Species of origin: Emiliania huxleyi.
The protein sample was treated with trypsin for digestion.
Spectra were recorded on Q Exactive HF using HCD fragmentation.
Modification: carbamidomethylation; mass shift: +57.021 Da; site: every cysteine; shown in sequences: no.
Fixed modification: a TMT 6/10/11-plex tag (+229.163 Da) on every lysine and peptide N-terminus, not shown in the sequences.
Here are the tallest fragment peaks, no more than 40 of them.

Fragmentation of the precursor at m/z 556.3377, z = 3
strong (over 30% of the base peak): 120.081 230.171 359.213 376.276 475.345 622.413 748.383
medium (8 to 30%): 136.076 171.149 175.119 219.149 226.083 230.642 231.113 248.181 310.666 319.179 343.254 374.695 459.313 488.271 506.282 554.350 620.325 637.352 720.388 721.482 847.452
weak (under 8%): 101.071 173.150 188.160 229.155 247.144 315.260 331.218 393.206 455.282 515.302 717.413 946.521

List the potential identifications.
EFNQVVVFVK
Reliability: 99%

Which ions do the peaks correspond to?
376.276 (y1); 230.171 (tag ion); 748.383 (b4); 120.081 (immonium F); 475.345 (y2); 622.413 (y3); 359.213 (b1); 506.282 (b2); 620.325 (b3); 219.149 (VF-CO internal); 847.452 (b5); 721.482 (y4); 720.388 (a4); 488.271 (b2-H2O); 101.071 (immonium Q); 331.218 (a1); 946.521 (b6); 247.144 (VF internal)